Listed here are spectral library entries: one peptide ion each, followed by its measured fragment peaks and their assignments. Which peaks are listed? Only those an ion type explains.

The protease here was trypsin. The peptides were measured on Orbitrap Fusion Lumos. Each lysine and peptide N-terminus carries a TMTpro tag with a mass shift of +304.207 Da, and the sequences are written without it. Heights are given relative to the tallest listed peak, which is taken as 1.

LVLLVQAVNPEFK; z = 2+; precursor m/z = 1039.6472
305.213  0.21 cleaved tag | 390.305  0.20 a(1) | 418.297  0.76 b(1) | 451.320  0.42 y(1) | 517.365  0.67 b(2) |
598.386  0.40 y(2) | 602.454  0.13 a(3) | 630.449  0.95 b(3) | 715.538  0.11 a(4) | 743.535  0.83 b(4) |
824.482  1.00 y(4) | 842.602  0.37 b(5) | 938.527  0.45 y(5) | 970.663  0.35 b(6) | 1037.595  0.14 y(6) |
1041.700  0.29 b(7) | 1108.631  0.14 y(7) | 1140.767  0.23 b(8) | 1236.688  0.20 y(8) | 1237.700  0.25 y(8) isotope
ID confidence: 0.99

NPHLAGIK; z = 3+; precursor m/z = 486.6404
110.071  0.23 H immonium | 207.124  0.09 internal-PH-CO | 235.119  0.06 internal-PH | 305.214  0.07 cleaved tag | 327.188  0.62 b(3)++ |
383.730  0.15 b(4)++ | 419.257  1.00 b(1) | 447.759  0.12 b(6)++ | 451.320  0.39 y(1) | 516.310  0.42 b(2) |
520.329  0.05 y(7)++ | 564.402  0.08 y(2) | 621.425  0.37 y(3) | 625.374  0.07 a(3) | 653.368  0.16 b(3) |
692.463  0.52 y(4) | 766.453  0.02 b(4) | 805.545  0.14 y(5) | 837.491  0.02 b(5)
ID confidence: 0.99